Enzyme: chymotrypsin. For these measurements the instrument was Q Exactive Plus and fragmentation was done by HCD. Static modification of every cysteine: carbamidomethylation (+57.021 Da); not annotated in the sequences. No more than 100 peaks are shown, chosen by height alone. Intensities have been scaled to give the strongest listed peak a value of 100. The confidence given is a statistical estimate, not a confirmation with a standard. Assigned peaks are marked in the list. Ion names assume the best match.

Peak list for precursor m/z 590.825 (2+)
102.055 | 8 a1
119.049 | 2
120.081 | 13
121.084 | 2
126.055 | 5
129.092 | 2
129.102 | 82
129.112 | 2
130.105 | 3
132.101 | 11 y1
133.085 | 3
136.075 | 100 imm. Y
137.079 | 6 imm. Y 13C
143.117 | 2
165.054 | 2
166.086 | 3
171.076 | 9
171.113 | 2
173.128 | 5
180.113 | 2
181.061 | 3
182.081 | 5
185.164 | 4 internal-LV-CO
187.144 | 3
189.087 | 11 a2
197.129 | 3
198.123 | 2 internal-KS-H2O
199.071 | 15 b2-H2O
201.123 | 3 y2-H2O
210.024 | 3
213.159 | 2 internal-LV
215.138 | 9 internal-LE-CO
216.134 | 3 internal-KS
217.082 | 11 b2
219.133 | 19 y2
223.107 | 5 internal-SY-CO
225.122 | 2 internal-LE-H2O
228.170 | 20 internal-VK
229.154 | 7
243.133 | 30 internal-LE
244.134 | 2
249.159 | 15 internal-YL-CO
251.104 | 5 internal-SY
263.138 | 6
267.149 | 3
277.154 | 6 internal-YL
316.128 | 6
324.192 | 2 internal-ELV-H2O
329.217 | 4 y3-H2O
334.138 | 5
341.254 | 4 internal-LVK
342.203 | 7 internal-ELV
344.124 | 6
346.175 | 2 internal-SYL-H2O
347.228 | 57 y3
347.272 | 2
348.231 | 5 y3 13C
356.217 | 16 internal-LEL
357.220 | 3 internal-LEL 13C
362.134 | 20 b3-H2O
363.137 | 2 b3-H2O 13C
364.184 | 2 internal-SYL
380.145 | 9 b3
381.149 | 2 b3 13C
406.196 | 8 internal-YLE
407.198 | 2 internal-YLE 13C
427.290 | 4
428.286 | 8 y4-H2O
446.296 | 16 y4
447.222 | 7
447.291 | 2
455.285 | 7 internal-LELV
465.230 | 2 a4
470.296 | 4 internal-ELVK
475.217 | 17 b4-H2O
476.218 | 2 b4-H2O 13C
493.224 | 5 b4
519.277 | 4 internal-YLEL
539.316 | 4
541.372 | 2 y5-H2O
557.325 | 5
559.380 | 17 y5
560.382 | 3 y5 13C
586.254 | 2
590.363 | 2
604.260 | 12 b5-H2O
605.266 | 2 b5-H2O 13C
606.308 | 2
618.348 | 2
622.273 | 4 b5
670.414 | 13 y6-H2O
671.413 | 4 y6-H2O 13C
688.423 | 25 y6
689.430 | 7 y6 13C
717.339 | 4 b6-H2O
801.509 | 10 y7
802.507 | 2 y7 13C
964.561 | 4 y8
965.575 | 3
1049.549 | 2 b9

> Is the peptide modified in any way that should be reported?
No modification to report.

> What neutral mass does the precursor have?
It comes to 1179.635 Da, via (m/z − 1.00728) × 2.

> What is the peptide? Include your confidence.
ESYLELVKSL
Confidence: 0.99

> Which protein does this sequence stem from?
Succinate dehydrogenase cytochrome b560 subunit, mitochondrial (SDHC, Q99643), residues 97 to 106.

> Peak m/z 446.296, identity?
The peak at m/z 446.296 comes from y4, that is, the last 4 residues (VKSL), charge 1+.